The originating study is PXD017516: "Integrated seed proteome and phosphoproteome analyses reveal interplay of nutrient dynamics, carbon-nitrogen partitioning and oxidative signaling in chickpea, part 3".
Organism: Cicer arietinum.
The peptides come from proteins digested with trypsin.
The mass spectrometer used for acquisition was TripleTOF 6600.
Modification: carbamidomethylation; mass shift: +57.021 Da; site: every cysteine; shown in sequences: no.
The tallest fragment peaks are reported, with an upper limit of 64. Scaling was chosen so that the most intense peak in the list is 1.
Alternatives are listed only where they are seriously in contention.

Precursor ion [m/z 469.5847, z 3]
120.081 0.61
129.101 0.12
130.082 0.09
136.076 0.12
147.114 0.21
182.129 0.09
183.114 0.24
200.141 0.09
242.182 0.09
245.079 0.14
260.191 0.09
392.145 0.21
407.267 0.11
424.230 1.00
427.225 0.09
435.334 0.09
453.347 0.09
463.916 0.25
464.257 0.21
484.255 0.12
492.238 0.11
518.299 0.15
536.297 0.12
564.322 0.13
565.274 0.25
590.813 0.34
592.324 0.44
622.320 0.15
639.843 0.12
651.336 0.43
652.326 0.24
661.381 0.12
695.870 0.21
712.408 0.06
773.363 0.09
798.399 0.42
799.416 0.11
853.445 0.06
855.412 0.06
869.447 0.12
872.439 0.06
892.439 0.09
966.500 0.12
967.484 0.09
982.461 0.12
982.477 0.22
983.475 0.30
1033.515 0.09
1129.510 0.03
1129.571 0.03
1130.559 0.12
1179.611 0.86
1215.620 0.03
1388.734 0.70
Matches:
* QVGRPAFDEFLK (confident)
Molecular formula: C65H99N17O18; Calculated mass: 1405.7354 Da; Precursor error: -2.2 ppm; Bond coverage: 8 of 11; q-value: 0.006; Protein's organism: Cicer arietinum; Measured neutral mass: 1405.732 Da
Marked peaks: 147.114 y1, 407.267 y3, 651.336 y5, 798.399 y6, 869.447 y7, 966.500 y8, 1179.611 y10, 639.843 y11++, 129.101 y1-H2O, 518.299 y4-H2O, 424.230 b4-NH3, 592.324 b6-NH3, 853.445 b8-H2O, 427.225 b8-H2O++, 982.477 b9-H2O, 983.475 b9-NH3, 492.238 b9-NH3++, 565.274 b10-H2O++, 622.320 b11-NH3++, 200.141 a2, 463.916 parent-NH3+++, 245.079 int. DE, 392.145 int. FDE, 120.081 imm(F)